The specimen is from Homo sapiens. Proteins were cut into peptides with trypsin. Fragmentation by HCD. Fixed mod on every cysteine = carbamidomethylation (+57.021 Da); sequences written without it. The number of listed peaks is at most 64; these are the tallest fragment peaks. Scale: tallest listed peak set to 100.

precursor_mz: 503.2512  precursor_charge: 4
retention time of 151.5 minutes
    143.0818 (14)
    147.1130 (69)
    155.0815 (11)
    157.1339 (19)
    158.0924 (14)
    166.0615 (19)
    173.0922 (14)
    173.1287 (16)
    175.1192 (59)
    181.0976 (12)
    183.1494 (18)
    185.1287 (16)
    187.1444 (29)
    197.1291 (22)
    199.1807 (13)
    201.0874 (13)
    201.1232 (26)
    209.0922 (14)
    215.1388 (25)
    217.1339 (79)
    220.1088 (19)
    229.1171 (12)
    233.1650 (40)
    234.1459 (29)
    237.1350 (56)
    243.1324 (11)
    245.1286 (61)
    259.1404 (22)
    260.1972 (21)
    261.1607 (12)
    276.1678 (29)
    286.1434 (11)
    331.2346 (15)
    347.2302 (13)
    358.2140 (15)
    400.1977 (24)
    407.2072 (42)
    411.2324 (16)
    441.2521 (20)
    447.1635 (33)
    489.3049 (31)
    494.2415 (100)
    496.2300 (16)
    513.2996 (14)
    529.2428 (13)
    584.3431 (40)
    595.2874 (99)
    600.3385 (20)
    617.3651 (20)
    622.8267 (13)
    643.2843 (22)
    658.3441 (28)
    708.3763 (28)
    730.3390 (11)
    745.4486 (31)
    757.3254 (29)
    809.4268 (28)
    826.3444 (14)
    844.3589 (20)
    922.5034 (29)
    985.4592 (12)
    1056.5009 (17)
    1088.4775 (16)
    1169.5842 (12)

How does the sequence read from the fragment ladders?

The precursor at m/z 503.2512 with charge 4+ has a neutral mass of 2008.976 Da.

y ladder, starting at 19.018 for water plus a proton, read from the C-terminus:
y1 175.1192: +156.1014 = R
y2 276.1678: +101.0486 = T
y3 407.2072: +131.0394 = M
y4 494.2415: +87.0343 = S
y5 595.2874: +101.0459 = T
y6 708.3763: +113.0889 = L/I
y7 809.4268: +101.0505 = T
y8 922.5034: +113.0766 = L/I
Last y ion to whole peptide (MH+): 1087.48 = an unassigned stretch

From the N-terminus, the b series, with one proton (1.007) as its origin:
b2 237.1350: +236.1277 = a gap that fits H + V (order open)
b3 400.1977: +163.0627 = Y
b4 529.2428: +129.0451 = E
b5 643.2843: +114.0415 = N
b6 757.3254: +114.0411 = N
b7 844.3589: +87.0335 = S
b9 1088.4775: +244.1186 = a gap that fits F + P, or L/I + M (order open)

Together the steps give <236.1277>YENNS<244.1186>LTLTSMTR, with each open stretch written as its mass. Mass does not tell L from I, so L stands for either.

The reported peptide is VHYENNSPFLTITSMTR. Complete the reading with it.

236.1277 = VH (calculated 236.127)
244.1186 = PF (calculated 244.121)
Calculated mass 2008.968 Da; observed 2008.976 Da.

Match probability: 99%
Peak identities:
- y1-NH3, 158.0924
- y1, 175.1192
- b2, 237.1350
- y2-NH3, 259.1404
- y2, 276.1678
- PFL internal, 358.2140
- b3, 400.1977
- y3, 407.2072
- y4, 494.2415
- b4, 529.2428
- y5, 595.2874
- b5, 643.2843
- y6, 708.3763
- b6, 757.3254
- y7, 809.4268
- b7-H2O, 826.3444
- b7, 844.3589
- y8, 922.5034
- b9, 1088.4775